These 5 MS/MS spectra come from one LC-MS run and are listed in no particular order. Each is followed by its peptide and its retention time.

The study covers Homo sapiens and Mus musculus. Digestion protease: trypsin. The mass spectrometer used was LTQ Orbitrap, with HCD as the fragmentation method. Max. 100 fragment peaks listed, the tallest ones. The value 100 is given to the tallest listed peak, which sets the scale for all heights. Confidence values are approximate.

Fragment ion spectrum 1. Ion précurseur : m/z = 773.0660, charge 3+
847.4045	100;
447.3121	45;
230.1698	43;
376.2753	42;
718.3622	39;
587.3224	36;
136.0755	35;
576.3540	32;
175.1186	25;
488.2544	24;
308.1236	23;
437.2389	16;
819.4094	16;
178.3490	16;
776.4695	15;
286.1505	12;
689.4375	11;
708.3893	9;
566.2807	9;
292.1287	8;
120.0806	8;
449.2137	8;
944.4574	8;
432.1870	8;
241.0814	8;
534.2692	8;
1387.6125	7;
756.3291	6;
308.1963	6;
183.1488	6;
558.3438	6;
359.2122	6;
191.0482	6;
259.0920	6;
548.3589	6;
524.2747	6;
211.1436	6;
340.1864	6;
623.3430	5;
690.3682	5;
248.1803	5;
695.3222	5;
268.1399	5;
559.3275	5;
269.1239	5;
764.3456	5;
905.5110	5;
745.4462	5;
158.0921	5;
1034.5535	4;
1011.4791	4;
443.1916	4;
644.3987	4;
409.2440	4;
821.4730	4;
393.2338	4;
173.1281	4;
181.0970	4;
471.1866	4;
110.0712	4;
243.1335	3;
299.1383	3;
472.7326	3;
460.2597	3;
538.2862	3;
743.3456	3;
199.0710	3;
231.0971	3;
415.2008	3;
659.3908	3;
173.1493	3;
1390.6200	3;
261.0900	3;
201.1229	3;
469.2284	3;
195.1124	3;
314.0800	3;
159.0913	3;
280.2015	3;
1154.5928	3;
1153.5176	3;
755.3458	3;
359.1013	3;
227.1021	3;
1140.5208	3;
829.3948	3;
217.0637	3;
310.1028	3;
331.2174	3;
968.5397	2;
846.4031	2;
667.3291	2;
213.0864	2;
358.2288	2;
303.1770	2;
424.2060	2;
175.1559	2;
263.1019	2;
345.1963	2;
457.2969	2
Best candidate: (tmt)-EEVMEPPLEEESLEAK(tmt)
How sure: 99%
Peak assignments: 173.13 int(SL-28), 183.15 int(PL-28), 195.11 int(PP), 201.12 int(SL), 211.14 int(PL), 227.10 int(EP), 230.17 whole tag, 231.10 int(EE-28), 241.08 int(EE-18), 243.13 int(LE), 259.09 int(EE), 261.09 int(ME), 308.20 int(PPL), 331.22 a1, 340.19 int(PLE), 359.21 b1, 376.28 y1, 437.24 int(EPPL), 447.31 y2, 460.26 a2, 469.23 int(PLEE), 488.25 b2, 558.34 y3-18, 559.33 a3, 566.28 int(PPLEE), 576.35 y3, 587.32 b3, 689.44 y4, 690.37 a4, 695.32 int(PPLEEE), 718.36 b4, 776.47 y5, 819.41 a5, 829.39 b5-18, 847.40 b5, 905.51 y6, 944.46 b6, 1034.55 y7, 1154.59 b8
RT: 71.9 min

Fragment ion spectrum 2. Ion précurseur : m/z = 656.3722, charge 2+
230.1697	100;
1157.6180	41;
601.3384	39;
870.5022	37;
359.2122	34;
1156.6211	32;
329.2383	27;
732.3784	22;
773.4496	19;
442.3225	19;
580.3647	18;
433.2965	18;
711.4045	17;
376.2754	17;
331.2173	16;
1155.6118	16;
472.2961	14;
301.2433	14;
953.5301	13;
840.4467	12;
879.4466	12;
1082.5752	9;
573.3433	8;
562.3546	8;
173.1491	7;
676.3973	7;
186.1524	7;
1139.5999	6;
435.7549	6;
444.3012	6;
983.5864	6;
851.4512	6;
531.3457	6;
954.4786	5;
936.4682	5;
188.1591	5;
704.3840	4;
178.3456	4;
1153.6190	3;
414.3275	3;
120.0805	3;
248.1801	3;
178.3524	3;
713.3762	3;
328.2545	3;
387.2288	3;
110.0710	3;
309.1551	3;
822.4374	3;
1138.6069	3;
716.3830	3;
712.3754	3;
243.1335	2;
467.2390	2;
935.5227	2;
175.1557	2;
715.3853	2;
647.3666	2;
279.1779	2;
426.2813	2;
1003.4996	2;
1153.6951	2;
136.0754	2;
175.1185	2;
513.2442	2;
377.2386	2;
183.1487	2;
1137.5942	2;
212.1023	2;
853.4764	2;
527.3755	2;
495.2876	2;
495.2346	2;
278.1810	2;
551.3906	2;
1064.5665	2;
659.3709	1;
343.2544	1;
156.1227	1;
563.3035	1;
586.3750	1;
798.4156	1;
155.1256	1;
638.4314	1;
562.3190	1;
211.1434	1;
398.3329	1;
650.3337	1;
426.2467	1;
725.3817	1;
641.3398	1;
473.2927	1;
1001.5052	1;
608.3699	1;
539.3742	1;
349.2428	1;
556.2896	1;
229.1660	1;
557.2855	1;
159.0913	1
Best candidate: (tmt)-ELEMFGK(tmt)
How sure: 99%
Peak assignments: 120.08 imm F, 230.17 whole tag, 331.22 a1, 359.21 b1, 376.28 y1, 433.30 y2, 444.30 a2, 472.30 b2, 573.34 a3, 580.36 y3, 601.34 b3, 647.37 precursor-18^2+, 704.38 a4, 711.40 y4, 732.38 b4, 822.44 y5-18, 840.45 y5, 851.45 a5, 879.45 b5, 935.52 y6-18, 936.47 b6, 953.53 y6
Probably co-isolated: (tmt)-VLPPNWK(tmt)/2 at m/z 656.41, with 442.32 b2, 539.37 b3, 562.35 y2, 676.40 y3, 773.45 y4, 870.50 y5, 983.59 y6
RT: 68.1 min

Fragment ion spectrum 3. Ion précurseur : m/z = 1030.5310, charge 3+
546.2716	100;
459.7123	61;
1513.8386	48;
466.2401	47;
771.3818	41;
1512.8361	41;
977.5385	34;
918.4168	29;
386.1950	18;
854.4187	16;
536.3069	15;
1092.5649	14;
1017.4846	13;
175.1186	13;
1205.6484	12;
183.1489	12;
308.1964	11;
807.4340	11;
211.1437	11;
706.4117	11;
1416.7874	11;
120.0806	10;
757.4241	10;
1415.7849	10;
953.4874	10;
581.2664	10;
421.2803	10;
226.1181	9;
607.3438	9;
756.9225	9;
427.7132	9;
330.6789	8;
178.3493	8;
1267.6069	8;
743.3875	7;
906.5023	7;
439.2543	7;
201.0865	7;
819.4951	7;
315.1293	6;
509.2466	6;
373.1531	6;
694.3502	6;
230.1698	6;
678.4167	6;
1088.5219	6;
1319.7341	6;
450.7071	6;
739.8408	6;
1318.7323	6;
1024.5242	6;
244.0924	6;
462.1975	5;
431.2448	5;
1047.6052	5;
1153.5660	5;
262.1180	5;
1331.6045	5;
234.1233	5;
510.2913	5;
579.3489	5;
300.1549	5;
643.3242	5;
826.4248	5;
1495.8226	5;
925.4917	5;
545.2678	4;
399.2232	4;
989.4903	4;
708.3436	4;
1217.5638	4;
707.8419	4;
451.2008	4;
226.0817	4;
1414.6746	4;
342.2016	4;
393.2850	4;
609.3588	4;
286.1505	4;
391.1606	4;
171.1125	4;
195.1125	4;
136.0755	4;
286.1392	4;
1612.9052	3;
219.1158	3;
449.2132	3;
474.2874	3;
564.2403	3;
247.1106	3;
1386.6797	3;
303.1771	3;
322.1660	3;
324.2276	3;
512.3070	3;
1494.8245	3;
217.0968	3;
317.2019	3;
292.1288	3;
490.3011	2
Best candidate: (tmt)-SNDPQM(ox)VAENFVPPLLDAVLIDYQR
How sure: 99%
Peak assignments: 120.08 imm F, 136.08 imm Y, 171.11 int(VA), 175.12 y1, 183.15 int(PL-28), 195.11 int(PP), 201.09 int(AE), 211.14 int(PL), 219.12 int(M(ox)V-28), 226.08 int(EN-18), 226.12 int(PQ), 230.17 whole tag, 234.12 int(NF-28), 244.09 int(EN), 247.11 int(M(ox)V), 262.12 int(NF), 286.14 int(DAV), 286.15 y2-17, 292.13 int(YQ), 300.15 int(VAE), 303.18 y2, 308.20 int(PPL), 315.13 int(AEN), 317.20 b1, 324.23 int(PLL), 342.20 int(LLD), 373.15 int(PQM(ox)), 391.16 int(ENF), 399.22 int(LDAV), 421.28 int(PPLL), 431.24 b2, 439.25 int(PLLD), 449.21 y3-17, 462.20 int(AENF), 466.24 y3, 510.29 int(PLLDA), 536.31 int(PPLLD), 546.27 b3, 564.24 y4-17, 581.27 y4, 607.34 int(PPLLDA), 609.36 int(PLLDAV), 643.32 b4, 694.35 y5, 743.39 a5, 756.92 y13^2+, 757.42 y13^2+ M+1, 771.38 b5, 807.43 y6, 854.42 b6-64, 906.50 y7, 918.42 b6, 953.49 b7-64, 977.54 y8, 989.49 a7, 1017.48 b7, 1024.52 precursor-18^3+, 1088.52 b8, 1092.56 y9, 1153.57 b9-64, 1205.65 y10, 1217.56 b9, 1267.61 b10-64, 1318.73 y11, 1319.73 y11 M+1, 1331.60 b10, 1414.67 b11-64, 1415.78 y12, 1416.79 y12 M+1, 1494.82 y13-18, 1495.82 y13-17, 1512.84 y13, 1513.84 y13 M+1
RT: 102.2 min

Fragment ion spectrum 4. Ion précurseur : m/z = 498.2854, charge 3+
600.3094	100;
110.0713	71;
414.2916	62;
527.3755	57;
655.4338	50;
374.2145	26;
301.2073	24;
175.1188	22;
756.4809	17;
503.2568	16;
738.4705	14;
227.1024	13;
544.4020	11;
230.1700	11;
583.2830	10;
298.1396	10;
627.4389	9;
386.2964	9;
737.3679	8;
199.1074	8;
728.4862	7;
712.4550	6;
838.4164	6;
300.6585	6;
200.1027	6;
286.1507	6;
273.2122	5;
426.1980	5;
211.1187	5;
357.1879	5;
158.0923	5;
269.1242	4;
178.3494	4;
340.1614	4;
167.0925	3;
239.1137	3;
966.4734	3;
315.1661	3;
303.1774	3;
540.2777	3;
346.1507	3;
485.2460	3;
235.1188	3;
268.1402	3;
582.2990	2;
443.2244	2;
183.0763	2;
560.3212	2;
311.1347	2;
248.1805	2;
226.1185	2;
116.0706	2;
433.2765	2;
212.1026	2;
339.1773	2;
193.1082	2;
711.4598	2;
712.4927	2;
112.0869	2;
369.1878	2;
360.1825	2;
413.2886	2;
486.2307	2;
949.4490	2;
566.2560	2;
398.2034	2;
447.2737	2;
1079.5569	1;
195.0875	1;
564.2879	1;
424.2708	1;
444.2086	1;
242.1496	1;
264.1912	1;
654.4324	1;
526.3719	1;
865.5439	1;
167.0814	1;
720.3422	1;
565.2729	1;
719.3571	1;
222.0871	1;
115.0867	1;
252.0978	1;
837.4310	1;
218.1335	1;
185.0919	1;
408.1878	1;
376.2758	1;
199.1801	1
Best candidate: (tmt)-ALLQTHPEAQR
How sure: 99%
Peak assignments: 110.07 imm H, 112.09 imm R-17, 158.09 y1-17, 175.12 y1, 199.11 int(PE-28), 200.10 int(AQ), 211.12 int(TH-28), 227.10 int(PE), 230.17 whole tag, 235.12 int(HP), 239.11 int(TH), 242.15 int(LQ), 273.21 a1, 286.15 y2-17, 298.14 int(PEA), 300.66 y5^2+, 301.21 b1, 303.18 y2, 357.19 y3-17, 360.18 y6-18^2+, 369.19 y6^2+, 374.21 y3, 386.30 a2, 414.29 b2, 426.20 int(PEAQ), 447.27 b6^2+, 485.25 y4-18, 486.23 y4-17, 503.26 y4, 527.38 b3, 540.28 y9^2+, 560.32 b8^2+, 582.30 y5-18, 583.28 y5-17, 600.31 y5, 627.44 a4, 655.43 b4, 719.36 y6-18, 720.34 y6-17, 728.49 a5, 737.37 y6, 738.47 b5-18, 756.48 b5, 838.42 y7, 949.45 y8-17, 966.47 y8, 1079.56 y9
RT: 33.9 min

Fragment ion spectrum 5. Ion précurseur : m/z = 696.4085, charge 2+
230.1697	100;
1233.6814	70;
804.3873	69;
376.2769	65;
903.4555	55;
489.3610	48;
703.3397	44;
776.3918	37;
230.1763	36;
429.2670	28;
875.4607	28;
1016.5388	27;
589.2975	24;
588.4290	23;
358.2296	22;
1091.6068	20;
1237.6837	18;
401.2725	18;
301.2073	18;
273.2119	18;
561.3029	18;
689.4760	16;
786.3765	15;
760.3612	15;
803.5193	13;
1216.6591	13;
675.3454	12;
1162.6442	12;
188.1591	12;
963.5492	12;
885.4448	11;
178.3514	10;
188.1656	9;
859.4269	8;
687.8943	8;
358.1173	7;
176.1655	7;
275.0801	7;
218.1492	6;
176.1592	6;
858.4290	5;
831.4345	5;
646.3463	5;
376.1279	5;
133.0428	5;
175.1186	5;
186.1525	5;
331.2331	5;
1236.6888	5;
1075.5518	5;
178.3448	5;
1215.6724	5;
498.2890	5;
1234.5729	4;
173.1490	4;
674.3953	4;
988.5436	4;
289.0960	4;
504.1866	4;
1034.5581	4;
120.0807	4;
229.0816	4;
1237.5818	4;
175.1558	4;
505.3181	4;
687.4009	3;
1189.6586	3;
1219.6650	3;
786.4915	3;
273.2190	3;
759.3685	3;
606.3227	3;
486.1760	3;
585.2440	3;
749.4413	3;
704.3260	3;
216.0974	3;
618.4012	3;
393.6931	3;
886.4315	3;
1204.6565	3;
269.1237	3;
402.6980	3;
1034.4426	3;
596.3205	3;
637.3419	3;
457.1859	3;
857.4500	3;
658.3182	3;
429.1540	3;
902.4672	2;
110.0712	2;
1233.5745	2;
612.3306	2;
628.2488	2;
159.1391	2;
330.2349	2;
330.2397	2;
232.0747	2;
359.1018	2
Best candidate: (tmt)-AGAC(cam)NTVIK(tmt)
How sure: 99%
Peak assignments: 133.04 imm C(cam), 216.10 int(NT), 230.17 whole tag, 232.07 int(AC(cam)), 273.21 a1, 275.08 int(C(cam)N), 289.10 int(GAC(cam)), 301.21 b1, 330.23 a2, 358.12 int(C(cam)NT-18), 358.23 b2, 376.13 int(C(cam)NT), 376.28 y1, 401.27 a3, 429.27 b3, 489.36 y2, 561.30 a4, 588.43 y3, 589.30 b4, 675.35 a5, 687.40 precursor-18^2+, 687.89 precursor-17^2+, 689.48 y4, 703.34 b5, 776.39 a6, 786.38 b6-18, 786.49 y5-17, 803.52 y5, 804.39 b6, 875.46 a7, 885.44 b7-18, 886.43 b7-17, 903.46 b7, 963.55 y6, 988.54 a8, 1016.54 b8, 1091.61 y8
RT: 39.1 min